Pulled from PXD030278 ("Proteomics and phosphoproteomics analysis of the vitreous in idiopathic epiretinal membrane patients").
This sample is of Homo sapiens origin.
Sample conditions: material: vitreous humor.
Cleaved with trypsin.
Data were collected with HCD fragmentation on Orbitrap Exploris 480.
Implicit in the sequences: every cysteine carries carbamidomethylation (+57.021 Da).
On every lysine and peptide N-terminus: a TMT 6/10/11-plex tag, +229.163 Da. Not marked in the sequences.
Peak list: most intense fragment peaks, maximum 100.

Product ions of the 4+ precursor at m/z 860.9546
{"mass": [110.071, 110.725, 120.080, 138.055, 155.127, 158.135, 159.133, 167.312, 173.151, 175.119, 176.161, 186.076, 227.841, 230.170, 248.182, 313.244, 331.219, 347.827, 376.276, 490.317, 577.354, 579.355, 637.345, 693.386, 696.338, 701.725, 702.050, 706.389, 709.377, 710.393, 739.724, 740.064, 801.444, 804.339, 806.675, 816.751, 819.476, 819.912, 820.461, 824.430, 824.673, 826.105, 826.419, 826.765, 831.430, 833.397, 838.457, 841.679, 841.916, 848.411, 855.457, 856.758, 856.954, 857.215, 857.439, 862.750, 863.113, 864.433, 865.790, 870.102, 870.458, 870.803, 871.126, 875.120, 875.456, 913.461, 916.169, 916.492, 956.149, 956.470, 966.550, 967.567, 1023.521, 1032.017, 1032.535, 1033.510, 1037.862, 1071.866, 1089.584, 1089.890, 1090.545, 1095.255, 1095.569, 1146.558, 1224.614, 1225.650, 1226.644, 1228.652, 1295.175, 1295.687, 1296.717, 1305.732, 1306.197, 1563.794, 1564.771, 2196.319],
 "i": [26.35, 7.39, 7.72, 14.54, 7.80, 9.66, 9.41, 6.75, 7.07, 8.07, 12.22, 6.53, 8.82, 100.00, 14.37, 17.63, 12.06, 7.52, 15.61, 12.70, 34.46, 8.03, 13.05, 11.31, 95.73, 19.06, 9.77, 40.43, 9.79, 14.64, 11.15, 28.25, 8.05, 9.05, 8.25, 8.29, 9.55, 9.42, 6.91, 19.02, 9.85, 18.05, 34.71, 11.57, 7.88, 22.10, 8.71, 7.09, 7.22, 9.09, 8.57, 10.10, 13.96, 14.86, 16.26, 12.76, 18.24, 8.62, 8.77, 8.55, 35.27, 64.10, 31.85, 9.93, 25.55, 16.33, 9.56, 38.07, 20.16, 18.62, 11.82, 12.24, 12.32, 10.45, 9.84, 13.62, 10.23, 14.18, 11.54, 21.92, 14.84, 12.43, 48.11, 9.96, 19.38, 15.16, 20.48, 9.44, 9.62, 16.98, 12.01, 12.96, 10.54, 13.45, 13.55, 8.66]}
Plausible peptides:
* TYSDHPEKVNKDDEEFIESNK - almost certain
Precursor mass error: -0.7 ppm
Explained intensity: 32%
Order not fixed by the main ion series: Y2-D4, P6-D13
Peak annotations:
376.276: y1 +K
490.317: y2 +N
577.354: y3 +S
706.389: y4 +E
819.476: y5 +I
966.550: y6 +F
1095.569: y7 +E
1224.614: y8 +E
331.219: b1 +T
696.338: b4 +YSD
833.397: b5 +H
739.724: b13(3+)
1295.687: y16-H2O(2+)
110.071: H immonium
120.080: F immonium
230.170: intact tag
740.064: b13(3+) M+1